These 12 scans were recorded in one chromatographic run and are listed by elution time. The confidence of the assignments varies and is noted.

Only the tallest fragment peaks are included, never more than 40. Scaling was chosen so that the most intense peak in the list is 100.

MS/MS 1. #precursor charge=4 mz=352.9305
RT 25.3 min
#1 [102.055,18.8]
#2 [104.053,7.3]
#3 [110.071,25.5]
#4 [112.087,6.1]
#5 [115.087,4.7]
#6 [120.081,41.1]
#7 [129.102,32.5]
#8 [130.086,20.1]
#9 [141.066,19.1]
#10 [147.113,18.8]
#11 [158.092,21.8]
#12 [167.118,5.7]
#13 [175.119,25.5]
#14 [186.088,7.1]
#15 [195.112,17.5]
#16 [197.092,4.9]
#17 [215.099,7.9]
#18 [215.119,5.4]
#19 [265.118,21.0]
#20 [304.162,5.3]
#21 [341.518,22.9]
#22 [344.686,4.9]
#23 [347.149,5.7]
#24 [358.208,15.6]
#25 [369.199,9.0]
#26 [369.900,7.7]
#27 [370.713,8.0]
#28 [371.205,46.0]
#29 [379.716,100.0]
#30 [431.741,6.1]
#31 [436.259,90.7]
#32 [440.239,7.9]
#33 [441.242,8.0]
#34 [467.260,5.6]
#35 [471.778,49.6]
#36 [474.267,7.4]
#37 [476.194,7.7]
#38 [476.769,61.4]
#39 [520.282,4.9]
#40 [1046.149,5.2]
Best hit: unidentified

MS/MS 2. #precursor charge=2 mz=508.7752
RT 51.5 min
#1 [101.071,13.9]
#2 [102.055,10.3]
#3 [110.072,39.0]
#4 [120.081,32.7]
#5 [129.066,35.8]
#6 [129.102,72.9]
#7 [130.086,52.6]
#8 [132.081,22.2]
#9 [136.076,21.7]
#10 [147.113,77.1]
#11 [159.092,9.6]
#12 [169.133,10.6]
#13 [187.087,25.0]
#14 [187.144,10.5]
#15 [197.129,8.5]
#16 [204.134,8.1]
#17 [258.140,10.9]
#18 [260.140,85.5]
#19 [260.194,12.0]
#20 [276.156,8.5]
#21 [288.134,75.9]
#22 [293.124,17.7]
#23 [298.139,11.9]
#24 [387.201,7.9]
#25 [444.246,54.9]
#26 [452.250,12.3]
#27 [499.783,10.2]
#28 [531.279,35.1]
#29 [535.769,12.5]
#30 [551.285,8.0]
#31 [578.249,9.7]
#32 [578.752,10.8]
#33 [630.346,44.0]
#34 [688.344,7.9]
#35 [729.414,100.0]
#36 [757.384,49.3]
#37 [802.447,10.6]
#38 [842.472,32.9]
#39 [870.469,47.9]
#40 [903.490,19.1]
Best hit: TWVVSPAEK
Assignment confidence: 99%
Fragment annotation:
* 102.06 = E immonium
* 129.10 = y1-H2O
* 130.09 = y1-NH3
* 147.11 = y1
* 159.09 = W immonium
* 260.14 = a2
* 276.16 = y2
* 288.13 = b2
* 298.14 = int(PAE)
* 387.20 = b3
* 444.25 = y4
* 531.28 = y5
* 630.35 = y6
* 729.41 = y7

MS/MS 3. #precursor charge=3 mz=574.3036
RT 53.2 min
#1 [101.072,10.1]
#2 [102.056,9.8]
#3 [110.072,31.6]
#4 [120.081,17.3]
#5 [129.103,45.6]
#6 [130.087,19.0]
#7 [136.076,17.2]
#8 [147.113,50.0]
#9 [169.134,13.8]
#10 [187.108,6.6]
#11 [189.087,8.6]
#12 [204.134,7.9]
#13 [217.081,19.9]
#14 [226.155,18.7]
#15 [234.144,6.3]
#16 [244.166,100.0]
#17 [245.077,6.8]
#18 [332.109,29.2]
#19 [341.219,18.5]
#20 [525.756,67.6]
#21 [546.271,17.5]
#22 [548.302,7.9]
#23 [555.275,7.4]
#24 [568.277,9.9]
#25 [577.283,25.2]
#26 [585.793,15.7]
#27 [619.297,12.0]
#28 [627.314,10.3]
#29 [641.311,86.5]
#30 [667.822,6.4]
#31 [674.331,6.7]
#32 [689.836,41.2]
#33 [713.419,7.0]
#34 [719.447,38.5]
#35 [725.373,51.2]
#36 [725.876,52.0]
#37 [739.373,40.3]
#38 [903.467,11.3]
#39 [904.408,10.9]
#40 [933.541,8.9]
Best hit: RRYQFWDTQPVPK
Assignment confidence: 90%
Fragment annotation:
* 101.07 = Q immonium
* 120.08 = F immonium
* 129.10 = y1-H2O
* 130.09 = y1-NH3
* 136.08 = Y immonium
* 147.11 = y1
* 189.09 = int(DT-CO)
* 217.08 = int(DT)
* 226.16 = y2-H2O
* 244.17 = y2
* 568.28 = b8-H2O++
* 577.28 = b8++
* 641.31 = b9++
* 689.84 = b10++
* 739.37 = b11++

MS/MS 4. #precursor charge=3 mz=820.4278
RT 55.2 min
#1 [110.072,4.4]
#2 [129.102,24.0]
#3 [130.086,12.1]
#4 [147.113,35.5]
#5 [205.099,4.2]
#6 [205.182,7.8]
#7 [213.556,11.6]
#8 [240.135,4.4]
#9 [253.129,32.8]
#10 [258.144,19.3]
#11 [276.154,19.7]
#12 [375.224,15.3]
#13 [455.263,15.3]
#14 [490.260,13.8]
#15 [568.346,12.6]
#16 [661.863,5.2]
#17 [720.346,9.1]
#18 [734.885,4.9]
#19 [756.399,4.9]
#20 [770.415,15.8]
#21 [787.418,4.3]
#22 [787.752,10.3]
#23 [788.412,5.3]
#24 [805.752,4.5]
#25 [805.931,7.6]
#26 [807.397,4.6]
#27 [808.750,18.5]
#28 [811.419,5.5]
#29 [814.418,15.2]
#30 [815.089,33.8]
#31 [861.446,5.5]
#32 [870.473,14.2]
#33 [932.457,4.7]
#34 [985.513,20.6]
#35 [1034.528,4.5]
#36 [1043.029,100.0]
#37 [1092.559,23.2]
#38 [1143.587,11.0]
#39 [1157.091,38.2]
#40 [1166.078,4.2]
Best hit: GHRSVGGIRASLYNAVTTEDVEK
Assignment confidence: 90%
Fragment annotation:
* 110.07 = H immonium
* 129.10 = y1-H2O
* 130.09 = y1-NH3
* 147.11 = y1
* 258.14 = y2-H2O
* 276.15 = y2
* 375.22 = y3
* 490.26 = y4
* 720.35 = y6
* 734.89 = b14++
* 770.42 = b15++
* 811.42 = b16-NH3++
* 814.42 = precursor-H2O+++
* 861.45 = b17-H2O++
* 870.47 = b17++
* 985.51 = b19++
* 1034.53 = b20-NH3++
* 1043.03 = b20++
* 1092.56 = b21++
* 1157.09 = b22++

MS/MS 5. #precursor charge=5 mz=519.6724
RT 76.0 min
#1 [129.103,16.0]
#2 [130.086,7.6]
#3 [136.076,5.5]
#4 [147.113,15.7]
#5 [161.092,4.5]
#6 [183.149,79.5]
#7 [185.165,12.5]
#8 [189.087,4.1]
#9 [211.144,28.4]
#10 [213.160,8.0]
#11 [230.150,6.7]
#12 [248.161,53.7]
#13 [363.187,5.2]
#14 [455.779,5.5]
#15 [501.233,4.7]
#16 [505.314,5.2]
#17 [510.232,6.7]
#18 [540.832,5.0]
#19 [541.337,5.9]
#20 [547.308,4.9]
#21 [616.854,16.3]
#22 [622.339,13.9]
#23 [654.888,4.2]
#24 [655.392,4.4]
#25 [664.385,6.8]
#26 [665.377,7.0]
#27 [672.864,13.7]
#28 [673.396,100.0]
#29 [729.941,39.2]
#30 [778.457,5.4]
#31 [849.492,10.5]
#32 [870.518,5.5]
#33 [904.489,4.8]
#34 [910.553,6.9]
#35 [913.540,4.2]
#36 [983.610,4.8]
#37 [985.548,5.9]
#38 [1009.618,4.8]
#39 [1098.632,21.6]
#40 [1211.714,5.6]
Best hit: YGGRHTVTM[Oxidation]IPGDGIGPELMLHVK
Assignment confidence: 50%
Next best: YGGRHTVTMIPGDGIGPELM[Oxidation]LHVK - 10%; other - 40%
Localization is not certain.
Fragment annotation for the first candidate:
* 129.10 = y1-H2O
* 130.09 = y1-NH3
* 136.08 = Y immonium
* 147.11 = y1
* 501.23 = b9-H2O++
* 510.23 = b9++

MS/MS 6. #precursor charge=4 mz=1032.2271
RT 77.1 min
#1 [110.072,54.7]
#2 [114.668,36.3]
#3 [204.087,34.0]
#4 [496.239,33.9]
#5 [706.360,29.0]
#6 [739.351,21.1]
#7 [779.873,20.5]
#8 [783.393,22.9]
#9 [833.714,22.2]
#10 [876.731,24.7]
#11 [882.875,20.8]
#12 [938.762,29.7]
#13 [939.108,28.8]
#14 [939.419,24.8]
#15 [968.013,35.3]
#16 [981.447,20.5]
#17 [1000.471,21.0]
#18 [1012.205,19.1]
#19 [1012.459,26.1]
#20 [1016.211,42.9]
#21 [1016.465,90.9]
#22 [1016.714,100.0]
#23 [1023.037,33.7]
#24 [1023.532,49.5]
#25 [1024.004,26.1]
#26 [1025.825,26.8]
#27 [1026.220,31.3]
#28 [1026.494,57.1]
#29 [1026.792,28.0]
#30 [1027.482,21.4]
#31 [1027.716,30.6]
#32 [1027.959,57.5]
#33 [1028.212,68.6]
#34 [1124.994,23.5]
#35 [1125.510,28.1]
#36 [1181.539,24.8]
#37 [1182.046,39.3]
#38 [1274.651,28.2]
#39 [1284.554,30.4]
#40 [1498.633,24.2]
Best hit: TGTLTQNRMTVAHM[Oxidation]WFDNQIHEADTTENQSGVSFDK
Assignment confidence: 85%
Next best: other - 15%
Fragment annotation:
* 110.07 = H immonium
* 496.24 = y4
* 706.36 = b13++
* 739.35 = y7
* 779.87 = b14++
* 833.71 = b21+++
* 876.73 = b22+++
* 882.88 = y16++
* 938.76 = b24+++
* 939.42 = y17++
* 981.45 = y9
* 1016.21 = precursor-CH4SO++++
* 1016.47 = precursor-CH4SO++++ isotope
* 1016.71 = precursor-CH4SO++++ 2nd isotope
* 1027.72 = precursor-H2O++++
* 1027.96 = precursor-NH3++++
* 1028.21 = precursor-NH3++++ isotope
* 1124.99 = b19++
* 1181.54 = b20++
* 1182.05 = b20++ isotope
* 1274.65 = b12
* 1284.55 = y22++
* 1498.63 = y14

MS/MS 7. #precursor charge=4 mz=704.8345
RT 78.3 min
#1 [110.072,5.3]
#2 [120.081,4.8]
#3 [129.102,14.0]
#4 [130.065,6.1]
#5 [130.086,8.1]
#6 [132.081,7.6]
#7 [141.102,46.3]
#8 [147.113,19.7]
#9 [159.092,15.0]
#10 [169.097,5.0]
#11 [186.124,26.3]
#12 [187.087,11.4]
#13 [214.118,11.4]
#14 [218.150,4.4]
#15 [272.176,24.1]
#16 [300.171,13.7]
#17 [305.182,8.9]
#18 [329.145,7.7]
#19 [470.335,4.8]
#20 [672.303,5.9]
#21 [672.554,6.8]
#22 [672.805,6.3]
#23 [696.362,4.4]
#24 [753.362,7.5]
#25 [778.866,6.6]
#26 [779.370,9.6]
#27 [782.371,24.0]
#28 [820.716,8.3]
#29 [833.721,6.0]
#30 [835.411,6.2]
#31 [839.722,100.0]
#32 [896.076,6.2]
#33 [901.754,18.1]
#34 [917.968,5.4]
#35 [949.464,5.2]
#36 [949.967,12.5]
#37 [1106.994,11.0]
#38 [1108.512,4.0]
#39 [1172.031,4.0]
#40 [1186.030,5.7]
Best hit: LWGDSGIQECFNRSREYQLNDSAK
Assignment confidence: 90%
Fragment annotation:
* 120.08 = F immonium
* 129.10 = y1-H2O
* 130.09 = y1-NH3
* 147.11 = y1
* 159.09 = W immonium
* 218.15 = y2
* 272.18 = a2
* 300.17 = b2
* 305.18 = y3
* 753.36 = y19+++
* 782.37 = y20+++
* 820.72 = y21+++
* 839.72 = y22+++
* 901.75 = y23+++

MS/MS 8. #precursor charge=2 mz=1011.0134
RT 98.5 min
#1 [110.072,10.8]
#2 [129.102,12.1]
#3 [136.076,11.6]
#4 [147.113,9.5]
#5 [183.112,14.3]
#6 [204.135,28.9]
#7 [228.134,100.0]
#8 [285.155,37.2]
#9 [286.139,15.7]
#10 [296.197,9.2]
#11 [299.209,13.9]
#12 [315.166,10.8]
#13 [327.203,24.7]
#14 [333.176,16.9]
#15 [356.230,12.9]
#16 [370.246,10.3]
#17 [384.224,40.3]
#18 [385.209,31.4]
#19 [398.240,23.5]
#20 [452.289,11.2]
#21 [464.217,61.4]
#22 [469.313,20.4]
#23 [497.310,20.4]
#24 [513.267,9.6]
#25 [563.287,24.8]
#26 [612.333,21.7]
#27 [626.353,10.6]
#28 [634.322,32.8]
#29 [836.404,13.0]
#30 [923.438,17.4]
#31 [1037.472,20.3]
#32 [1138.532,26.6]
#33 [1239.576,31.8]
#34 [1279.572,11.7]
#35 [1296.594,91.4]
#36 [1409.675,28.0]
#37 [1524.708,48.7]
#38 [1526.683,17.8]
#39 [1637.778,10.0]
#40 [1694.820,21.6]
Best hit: GAVVGIDLGTTNSCVAVMEGK
Assignment confidence: 90%
Fragment annotation:
* 129.10 = y1-H2O
* 147.11 = y1
* 204.14 = y2
* 228.13 = b3
* 286.14 = int(GID)
* 299.21 = a4
* 315.17 = y3-H2O
* 327.20 = b4
* 333.18 = y3
* 356.23 = a5
* 384.22 = b5
* 385.21 = int(VGID)
* 464.22 = y4
* 469.31 = a6
* 497.31 = b6
* 563.29 = y5
* 612.33 = b7
* 634.32 = y6
* 836.40 = y8
* 923.44 = y9
* 1037.47 = y10
* 1138.53 = y11
* 1239.58 = y12
* 1279.57 = y13-NH3
* 1296.59 = y13
* 1409.68 = y14
* 1524.71 = y15
* 1637.78 = y16
* 1694.82 = y17

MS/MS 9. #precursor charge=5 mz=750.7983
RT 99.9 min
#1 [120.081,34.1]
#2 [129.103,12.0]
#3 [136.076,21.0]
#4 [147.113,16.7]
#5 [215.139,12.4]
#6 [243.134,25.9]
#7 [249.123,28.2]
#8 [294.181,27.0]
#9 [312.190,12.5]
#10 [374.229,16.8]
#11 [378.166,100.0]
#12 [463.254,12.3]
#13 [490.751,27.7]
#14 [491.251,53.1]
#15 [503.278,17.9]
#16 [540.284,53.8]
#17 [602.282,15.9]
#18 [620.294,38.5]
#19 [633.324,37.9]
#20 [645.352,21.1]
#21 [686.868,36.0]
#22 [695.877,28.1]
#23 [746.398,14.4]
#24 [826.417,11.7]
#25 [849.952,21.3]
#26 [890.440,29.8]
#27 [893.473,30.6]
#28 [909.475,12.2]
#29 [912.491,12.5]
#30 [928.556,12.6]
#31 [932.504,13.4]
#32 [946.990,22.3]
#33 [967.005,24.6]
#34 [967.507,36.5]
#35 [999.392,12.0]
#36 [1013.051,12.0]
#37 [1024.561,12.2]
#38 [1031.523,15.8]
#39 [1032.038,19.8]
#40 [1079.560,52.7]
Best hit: IGRTHTQDAVPLTLGQEFSGYVQQVQYAM[Oxidation]VRIK
Assignment confidence: 90%
Fragment annotation:
* 120.08 = F immonium
* 129.10 = y1-H2O
* 136.08 = Y immonium
* 147.11 = y1
* 215.14 = int(LT)
* 294.18 = int(PLT-H2O)
* 312.19 = int(PLT)
* 490.75 = b9++
* 540.28 = b10++
* 645.35 = b12++
* 686.87 = b13-H2O++
* 695.88 = b13++
* 849.95 = y14++
* 893.47 = y15++
* 909.48 = b17++
* 967.01 = y16++
* 967.51 = y16++ isotope
* 1024.56 = y8
* 1031.52 = y17++
* 1079.56 = b10

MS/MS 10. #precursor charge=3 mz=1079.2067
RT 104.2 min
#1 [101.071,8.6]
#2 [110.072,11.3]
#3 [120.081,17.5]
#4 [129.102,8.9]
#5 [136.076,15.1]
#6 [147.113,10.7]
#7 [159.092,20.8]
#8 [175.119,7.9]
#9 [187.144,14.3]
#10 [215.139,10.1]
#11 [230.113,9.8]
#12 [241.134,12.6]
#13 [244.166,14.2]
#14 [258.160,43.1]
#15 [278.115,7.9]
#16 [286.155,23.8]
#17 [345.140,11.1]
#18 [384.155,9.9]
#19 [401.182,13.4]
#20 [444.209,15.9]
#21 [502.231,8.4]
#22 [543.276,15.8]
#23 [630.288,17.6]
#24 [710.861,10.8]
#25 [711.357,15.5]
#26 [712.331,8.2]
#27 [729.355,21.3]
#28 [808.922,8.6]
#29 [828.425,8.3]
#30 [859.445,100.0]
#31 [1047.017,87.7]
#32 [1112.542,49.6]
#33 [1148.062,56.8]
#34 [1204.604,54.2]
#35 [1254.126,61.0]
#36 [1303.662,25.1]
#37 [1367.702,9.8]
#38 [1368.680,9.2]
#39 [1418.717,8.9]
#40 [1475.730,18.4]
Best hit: WVDTQVVLAMPYDTPVPGYRNNVVNTMR
Assignment confidence: 90%
Fragment annotation:
* 101.07 = Q immonium
* 136.08 = Y immonium
* 159.09 = W immonium
* 175.12 = y1
* 230.11 = int(TQ)
* 258.16 = a2
* 286.16 = b2
* 345.14 = int(DTQ)
* 401.18 = b3
* 444.21 = int(VDTQ)
* 502.23 = b4
* 630.29 = b5
* 710.86 = y12++
* 711.36 = y12++ isotope
* 712.33 = b6-NH3
* 729.36 = b6
* 808.92 = y14++
* 828.43 = b7
* 859.45 = y15++
* 1047.02 = y18++
* 1112.54 = y19++
* 1148.06 = y20++
* 1204.60 = y21++
* 1254.13 = y22++
* 1303.66 = y23++
* 1367.70 = y24++
* 1475.73 = y26++

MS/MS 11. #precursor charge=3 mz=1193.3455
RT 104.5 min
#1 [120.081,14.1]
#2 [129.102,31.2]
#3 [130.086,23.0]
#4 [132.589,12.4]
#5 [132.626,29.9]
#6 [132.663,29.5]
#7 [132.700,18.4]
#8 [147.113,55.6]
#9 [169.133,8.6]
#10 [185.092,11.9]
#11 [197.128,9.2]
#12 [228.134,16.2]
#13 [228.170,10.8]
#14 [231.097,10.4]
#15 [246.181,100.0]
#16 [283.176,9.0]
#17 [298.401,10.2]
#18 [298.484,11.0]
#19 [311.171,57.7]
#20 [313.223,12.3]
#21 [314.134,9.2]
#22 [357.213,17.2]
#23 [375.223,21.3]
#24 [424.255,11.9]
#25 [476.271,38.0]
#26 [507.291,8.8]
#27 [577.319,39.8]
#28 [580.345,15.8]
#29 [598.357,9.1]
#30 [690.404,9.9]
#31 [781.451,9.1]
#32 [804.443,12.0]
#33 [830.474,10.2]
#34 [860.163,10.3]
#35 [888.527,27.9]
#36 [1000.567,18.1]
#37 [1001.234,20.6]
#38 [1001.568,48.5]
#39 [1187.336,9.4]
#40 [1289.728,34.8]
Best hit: IGGIGTVPVGRVETGILRPGMVVTFAPVNITTEVK
Assignment confidence: 90%
Fragment annotation:
* 120.08 = F immonium
* 129.10 = y1-H2O
* 130.09 = y1-NH3
* 147.11 = y1
* 169.13 = int(VP-CO)
* 197.13 = int(VP)
* 228.13 = b3
* 228.17 = y2-H2O
* 231.10 = int(ET)
* 246.18 = y2
* 311.17 = int(PVN)
* 357.21 = y3-H2O
* 375.22 = y3
* 424.26 = int(PVNI)
* 476.27 = y4
* 577.32 = y5
* 580.35 = b7-H2O
* 598.36 = b7
* 690.40 = y6
* 804.44 = y7
* 888.53 = b18++
* 1000.57 = y9
* 1187.34 = precursor-H2O+++
* 1289.73 = b26++

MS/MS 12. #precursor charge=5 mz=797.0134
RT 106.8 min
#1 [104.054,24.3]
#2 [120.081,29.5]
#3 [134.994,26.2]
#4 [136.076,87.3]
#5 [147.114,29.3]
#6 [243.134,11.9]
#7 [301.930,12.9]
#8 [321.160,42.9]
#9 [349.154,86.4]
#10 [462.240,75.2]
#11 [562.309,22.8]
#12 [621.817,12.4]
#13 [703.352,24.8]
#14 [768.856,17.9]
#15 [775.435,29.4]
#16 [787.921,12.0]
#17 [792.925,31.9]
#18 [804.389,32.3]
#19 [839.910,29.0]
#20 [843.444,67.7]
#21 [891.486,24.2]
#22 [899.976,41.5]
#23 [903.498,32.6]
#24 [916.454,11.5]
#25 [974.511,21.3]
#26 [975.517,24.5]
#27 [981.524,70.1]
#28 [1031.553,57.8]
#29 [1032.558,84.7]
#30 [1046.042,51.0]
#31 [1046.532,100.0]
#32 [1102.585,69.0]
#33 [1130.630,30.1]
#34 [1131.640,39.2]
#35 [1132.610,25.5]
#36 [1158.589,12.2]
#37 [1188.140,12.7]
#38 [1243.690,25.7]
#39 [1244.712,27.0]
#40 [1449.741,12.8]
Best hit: GNYAERVGAGAPVYMAAVLEYLTAEILELAGNAARDNK
Assignment confidence: 90%
Fragment annotation:
* 104.05 = M immonium
* 136.08 = Y immonium
* 147.11 = y1
* 243.13 = int(LE)
* 349.15 = int(NYA)
* 621.82 = b13++
* 703.35 = b14++
* 792.93 = y15++
* 804.39 = b16++
* 839.91 = b17++
* 843.44 = y16++
* 891.49 = y17-NH3++
* 899.98 = y17++
* 916.45 = y9
* 981.52 = y18++
* 1046.04 = y19++
* 1102.59 = y20++
* 1158.59 = y11

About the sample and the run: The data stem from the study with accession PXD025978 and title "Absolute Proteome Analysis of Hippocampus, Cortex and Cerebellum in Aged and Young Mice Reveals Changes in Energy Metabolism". The sample comes from Mus musculus. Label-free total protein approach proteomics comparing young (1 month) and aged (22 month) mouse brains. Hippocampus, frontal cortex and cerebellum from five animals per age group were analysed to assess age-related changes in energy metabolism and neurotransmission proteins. The sample: strain: C57BL/10J; extract: SDS lysate, MED FASP LysC and trypsin digest. For digestion, trypsin was used. Spectra were recorded on Q Exactive HF using HCD fragmentation.